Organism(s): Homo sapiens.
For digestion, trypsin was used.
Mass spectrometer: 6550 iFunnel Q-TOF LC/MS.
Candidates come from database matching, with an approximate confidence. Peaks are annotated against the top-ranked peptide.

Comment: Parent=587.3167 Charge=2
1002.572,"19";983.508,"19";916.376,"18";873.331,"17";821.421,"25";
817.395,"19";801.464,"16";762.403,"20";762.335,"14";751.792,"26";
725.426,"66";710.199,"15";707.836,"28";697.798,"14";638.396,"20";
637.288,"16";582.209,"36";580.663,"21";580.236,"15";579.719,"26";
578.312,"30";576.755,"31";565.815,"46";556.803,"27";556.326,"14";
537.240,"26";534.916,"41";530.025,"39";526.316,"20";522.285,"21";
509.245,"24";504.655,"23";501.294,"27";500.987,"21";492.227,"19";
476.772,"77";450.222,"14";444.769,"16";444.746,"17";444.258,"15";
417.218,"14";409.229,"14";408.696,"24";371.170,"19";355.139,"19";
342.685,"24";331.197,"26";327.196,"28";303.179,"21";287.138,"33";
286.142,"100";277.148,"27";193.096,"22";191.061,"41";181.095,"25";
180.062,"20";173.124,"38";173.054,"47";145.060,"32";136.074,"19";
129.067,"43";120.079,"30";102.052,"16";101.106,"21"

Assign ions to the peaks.
638.396 y(5)
725.426 y(6) +S
444.746 y(7)++ +Y
501.294 y(8)++ +L
173.054 b(1) +[Carbamyl]-E
286.142 b(2) +L
762.403 b(6)
145.060 a(1)
578.312 parent-H2O++
101.106 immonium K
136.074 immonium Y

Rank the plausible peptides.
[Carbamyl]-ELYSILQHK
Estimated confidence: very likely
Alternative assignments: none close

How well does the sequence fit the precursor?
Taking 587.3168 as the calculated m/z, the error equals -0.1 ppm.

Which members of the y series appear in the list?
y5, y6, y7 and y8.

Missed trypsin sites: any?
No site was missed.

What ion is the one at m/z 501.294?
The identity of the m/z 501.294 peak is y(8)++: the last 8 residues (LYSILQHK), charge 2+.